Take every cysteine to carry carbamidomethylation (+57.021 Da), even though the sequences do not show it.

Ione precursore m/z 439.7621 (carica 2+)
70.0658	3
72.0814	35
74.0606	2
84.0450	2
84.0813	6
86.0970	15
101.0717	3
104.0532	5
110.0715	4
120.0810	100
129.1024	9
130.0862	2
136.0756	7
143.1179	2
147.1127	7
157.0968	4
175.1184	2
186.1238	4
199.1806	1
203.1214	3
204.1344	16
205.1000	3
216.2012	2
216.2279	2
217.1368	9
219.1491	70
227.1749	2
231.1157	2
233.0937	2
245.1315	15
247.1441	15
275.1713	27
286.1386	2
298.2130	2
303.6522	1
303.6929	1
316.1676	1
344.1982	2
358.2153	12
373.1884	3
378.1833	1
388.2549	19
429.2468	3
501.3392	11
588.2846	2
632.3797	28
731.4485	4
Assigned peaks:
y1 +K	147.1127
y2 +G	204.1344
y3 +A	275.1713
y4 +L	388.2549
y5 +L	501.3392
y6 +M	632.3797
y7 +V	731.4485
b2 +FV	247.1441
b3 +M	378.1833
y1-H2O	129.1024
y1-NH3	130.0862
y2-H2O	186.1238
a2	219.1491
int. LL-CO	199.1806
int. VM-CO	203.1214
int. ML-CO	217.1368
int. LL	227.1749
int. VM	231.1157
int. ML	245.1315
int. LLA	298.2130
int. VML	344.1982
int. MLL	358.2153
V immonium	72.0814
K-NH3 immonium	84.0813
L/I immonium	86.0970
M immonium	104.0532
F immonium	120.0810
Peptide candidates:
#1 FVMLLAGK, 0.99
PTMs: none
Molecular formula: C42H71N9O9S
Monoisotopic mass: 877.5095 Da
Intensity explained: 89%
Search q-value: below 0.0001
Protein: Aspartate--tRNA ligase 2 (aspS2, Q8DRV9)
Location: 533-540

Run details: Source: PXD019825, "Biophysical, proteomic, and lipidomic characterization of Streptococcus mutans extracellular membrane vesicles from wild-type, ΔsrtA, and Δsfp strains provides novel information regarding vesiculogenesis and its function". The sample was obtained from Streptococcus mutans serotype C. The proteins were cleaved with trypsin. The mass spectrometer used for acquisition was Q Exactive HF.